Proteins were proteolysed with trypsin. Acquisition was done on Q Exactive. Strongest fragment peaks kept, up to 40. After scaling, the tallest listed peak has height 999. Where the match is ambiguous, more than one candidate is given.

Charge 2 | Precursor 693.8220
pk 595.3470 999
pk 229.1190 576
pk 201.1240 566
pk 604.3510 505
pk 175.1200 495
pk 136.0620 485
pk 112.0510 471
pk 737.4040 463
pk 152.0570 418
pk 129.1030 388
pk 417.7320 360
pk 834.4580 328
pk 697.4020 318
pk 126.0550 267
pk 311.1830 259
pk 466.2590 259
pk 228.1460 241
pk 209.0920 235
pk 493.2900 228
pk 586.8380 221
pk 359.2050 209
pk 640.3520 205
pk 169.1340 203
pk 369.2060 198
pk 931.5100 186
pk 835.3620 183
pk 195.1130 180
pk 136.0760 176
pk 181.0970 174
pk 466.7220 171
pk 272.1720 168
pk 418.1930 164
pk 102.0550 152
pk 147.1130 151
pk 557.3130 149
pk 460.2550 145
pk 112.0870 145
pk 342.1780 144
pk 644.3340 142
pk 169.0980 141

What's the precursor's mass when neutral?
Neutral mass: 1385.629 Da; formula: (m/z − 1.00728) × 2.

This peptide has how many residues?
12 amino acid residues.

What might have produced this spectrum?
1. VEEPPPPVS[Phospho]PMK (0.99)

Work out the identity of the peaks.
[(102.0550, "imm. E"), (129.1030, "y1-H2O"), (147.1130, "y1"), (201.1240, "a2"), (229.1190, "b2"), (369.2060, "y7-H3PO4++"), (417.7320, "y8-H3PO4++"), (418.1930, "y7++"), (466.2590, "y9-H3PO4++"), (466.7220, "y8++"), (640.3520, "y6-H3PO4"), (737.4040, "y7-H3PO4"), (834.4580, "y8-H3PO4"), (931.5100, "y9-H3PO4")]